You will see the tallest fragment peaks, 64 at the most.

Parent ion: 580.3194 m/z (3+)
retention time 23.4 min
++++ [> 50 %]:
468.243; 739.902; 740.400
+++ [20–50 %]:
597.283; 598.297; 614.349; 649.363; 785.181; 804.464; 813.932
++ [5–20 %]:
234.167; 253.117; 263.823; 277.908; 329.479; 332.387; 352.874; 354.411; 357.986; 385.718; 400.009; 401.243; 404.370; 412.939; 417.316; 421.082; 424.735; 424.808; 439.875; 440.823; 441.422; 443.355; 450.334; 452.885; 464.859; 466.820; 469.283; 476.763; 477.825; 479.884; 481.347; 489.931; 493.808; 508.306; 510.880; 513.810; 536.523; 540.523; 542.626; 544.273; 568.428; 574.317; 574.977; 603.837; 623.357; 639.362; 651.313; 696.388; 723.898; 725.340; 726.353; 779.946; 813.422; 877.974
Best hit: LFSNKITPIQSKEAY 0.99
Backbone bonds with an ion: 8 of 14; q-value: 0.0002; Organism: Mus musculus; Precursor neutral mass: 1737.936 Da; Order not fixed by the main ion series: K5-T7, P8-I9, S11-E13, A14-Y15
Peak annotations:
- 253.117: y2
- 468.243: y8++
- 574.317: precursor-H2O+++
- 597.283: y5
- 639.362: y11++
- 696.388: y12++
- 725.340: y6
- 739.902: y13++
- 804.464: b7
- 813.422: y14++

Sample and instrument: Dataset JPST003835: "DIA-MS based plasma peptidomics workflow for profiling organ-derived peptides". Sample species: Mus musculus. The study builds a DIA-MS peptidomics workflow for mouse plasma, using organ-derived peptides to make empirical spectral libraries. Peptide extracts from plasma and eleven organs were acquired by DDA and DIA, used to build libraries, and then applied to plasma DIA data. Recorded for this sample: material: cerebellum; extract: endogenous peptide extract. No digest: the peptides were measured without adding a protease. What were the spectra measured on? timsTOF HT.